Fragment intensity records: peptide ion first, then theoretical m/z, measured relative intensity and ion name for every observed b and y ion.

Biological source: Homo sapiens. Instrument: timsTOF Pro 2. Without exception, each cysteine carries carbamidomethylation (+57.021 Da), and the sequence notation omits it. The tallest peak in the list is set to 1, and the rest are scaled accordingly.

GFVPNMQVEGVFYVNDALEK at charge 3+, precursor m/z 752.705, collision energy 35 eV
<peaks>
x 599.311, RelativeIntensity 1.000, annotation y10²⁺
x 1158.561, RelativeIntensity 0.774, annotation b11
x 976.975, RelativeIntensity 0.677, annotation y17²⁺
x 689.346, RelativeIntensity 0.613, annotation y6
x 1059.493, RelativeIntensity 0.484, annotation b10
x 951.478, RelativeIntensity 0.452, annotation y8
x 1098.547, RelativeIntensity 0.452, annotation y9
x 389.239, RelativeIntensity 0.242, annotation y3
x 1254.636, RelativeIntensity 0.177, annotation y11
x 575.304, RelativeIntensity 0.161, annotation y5
x 788.415, RelativeIntensity 0.161, annotation y7
</peaks>

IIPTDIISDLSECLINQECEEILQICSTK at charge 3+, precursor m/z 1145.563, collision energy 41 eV
<peaks>
x 495.223, RelativeIntensity 1.000, annotation y4
x 766.471, RelativeIntensity 0.699, annotation b7
x 1297.689, RelativeIntensity 0.680, annotation b12
x 608.307, RelativeIntensity 0.650, annotation y5
x 653.387, RelativeIntensity 0.622, annotation b6
x 849.450, RelativeIntensity 0.612, annotation y7
x 540.303, RelativeIntensity 0.592, annotation b5
x 1177.537, RelativeIntensity 0.563, annotation y19²⁺
x 755.350, RelativeIntensity 0.505, annotation y12²⁺
x 876.401, RelativeIntensity 0.485, annotation y14²⁺
x 690.828, RelativeIntensity 0.466, annotation y11²⁺
x 335.193, RelativeIntensity 0.408, annotation y3
x 1380.650, RelativeIntensity 0.408, annotation y11
x 1604.757, RelativeIntensity 0.408, annotation y27²⁺
x 1220.619, RelativeIntensity 0.379, annotation y10
x 736.366, RelativeIntensity 0.340, annotation y6
x 1291.593, RelativeIntensity 0.330, annotation y21²⁺
x 968.530, RelativeIntensity 0.320, annotation b9
x 1069.500, RelativeIntensity 0.301, annotation y17²⁺
x 1091.577, RelativeIntensity 0.262, annotation y9
x 962.534, RelativeIntensity 0.252, annotation y8
x 1081.614, RelativeIntensity 0.233, annotation b10
x 1134.021, RelativeIntensity 0.223, annotation y18²⁺
x 1556.230, RelativeIntensity 0.214, annotation y26²⁺
x 1457.719, RelativeIntensity 0.204, annotation b13
x 1637.751, RelativeIntensity 0.204, annotation y13
x 1168.646, RelativeIntensity 0.117, annotation b11
x 1509.692, RelativeIntensity 0.117, annotation y12
x 853.503, RelativeIntensity 0.097, annotation b8
x 1683.887, RelativeIntensity 0.097, annotation b15
</peaks>

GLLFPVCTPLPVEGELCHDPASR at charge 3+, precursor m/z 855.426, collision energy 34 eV
<peaks>
x 1068.019, RelativeIntensity 1.000, annotation b19²⁺
x 421.682, RelativeIntensity 0.540, annotation y7²⁺
x 284.197, RelativeIntensity 0.527, annotation b3
x 431.265, RelativeIntensity 0.493, annotation b4
x 1067.506, RelativeIntensity 0.480, annotation y19²⁺
x 430.241, RelativeIntensity 0.473, annotation y4
x 838.907, RelativeIntensity 0.367, annotation y15²⁺
x 969.446, RelativeIntensity 0.353, annotation y17²⁺
x 733.838, RelativeIntensity 0.347, annotation y13²⁺
x 627.386, RelativeIntensity 0.313, annotation b6
x 528.318, RelativeIntensity 0.307, annotation b5
x 888.465, RelativeIntensity 0.233, annotation b8
x 1141.041, RelativeIntensity 0.173, annotation y20²⁺
x 889.431, RelativeIntensity 0.147, annotation y16²⁺
x 1270.548, RelativeIntensity 0.087, annotation y11
x 1466.669, RelativeIntensity 0.073, annotation y13
x 1579.753, RelativeIntensity 0.073, annotation y14
x 545.268, RelativeIntensity 0.067, annotation y5
x 842.357, RelativeIntensity 0.067, annotation y7
</peaks>